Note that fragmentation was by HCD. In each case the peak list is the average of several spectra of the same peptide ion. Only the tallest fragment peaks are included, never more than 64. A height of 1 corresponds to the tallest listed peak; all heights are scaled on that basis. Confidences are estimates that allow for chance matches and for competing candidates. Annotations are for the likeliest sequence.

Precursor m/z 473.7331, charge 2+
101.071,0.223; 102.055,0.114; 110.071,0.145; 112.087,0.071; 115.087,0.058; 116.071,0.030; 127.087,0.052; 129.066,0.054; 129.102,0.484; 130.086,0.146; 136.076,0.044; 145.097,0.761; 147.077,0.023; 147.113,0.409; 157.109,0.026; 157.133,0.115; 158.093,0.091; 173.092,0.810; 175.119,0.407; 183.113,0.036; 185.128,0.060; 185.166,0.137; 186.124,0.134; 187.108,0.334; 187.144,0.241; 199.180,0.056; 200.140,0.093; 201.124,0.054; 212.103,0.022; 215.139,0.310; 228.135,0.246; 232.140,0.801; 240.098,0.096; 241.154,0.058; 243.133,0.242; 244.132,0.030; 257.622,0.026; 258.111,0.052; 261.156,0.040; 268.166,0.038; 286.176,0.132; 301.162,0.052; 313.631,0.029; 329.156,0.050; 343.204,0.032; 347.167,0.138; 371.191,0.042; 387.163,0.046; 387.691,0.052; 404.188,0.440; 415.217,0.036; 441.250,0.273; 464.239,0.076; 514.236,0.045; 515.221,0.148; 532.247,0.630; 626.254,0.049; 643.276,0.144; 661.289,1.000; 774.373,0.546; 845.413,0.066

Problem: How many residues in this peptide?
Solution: The peptide has 9 residues.

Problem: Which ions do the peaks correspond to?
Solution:
ion	m/z
y6+	661.289
b2+	173.092
y2+	232.140
a2+	145.097
y5+	532.247
y7+	774.373
y4+	404.188
y1+	175.119
IE-CO internal	215.139
IE internal	243.133
imm Q	101.071
y5-NH3+	515.221
y6-H2O+	643.276
y3+	347.167
b3+	286.176
AI-CO internal	157.133
imm E	102.055
y1-NH3+	158.093
imm R-NH3	112.087
y8+	845.413
AI internal	185.128
y5-NH3++	258.111
y7++	387.691
y3-H2O+	329.156
y4-NH3+	387.163
IEQ internal	371.191
b3-H2O+	268.166
b4+	415.217
y1-H2O+	157.109

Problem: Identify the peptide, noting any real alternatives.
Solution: TAIEQGN[Deamidated]GR
Certainty: 0.99

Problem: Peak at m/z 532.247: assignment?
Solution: For m/z 532.247, the assignment is y5+: the last 5 residues (QGNGR), charge 1+.

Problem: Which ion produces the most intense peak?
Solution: The peak at m/z 661.289 belongs to y6+, i.e. the last 6 residues (EQGNGR), charge 1+.

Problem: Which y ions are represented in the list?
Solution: y1, y2, y3, y4, y5, y6, y7 and y8.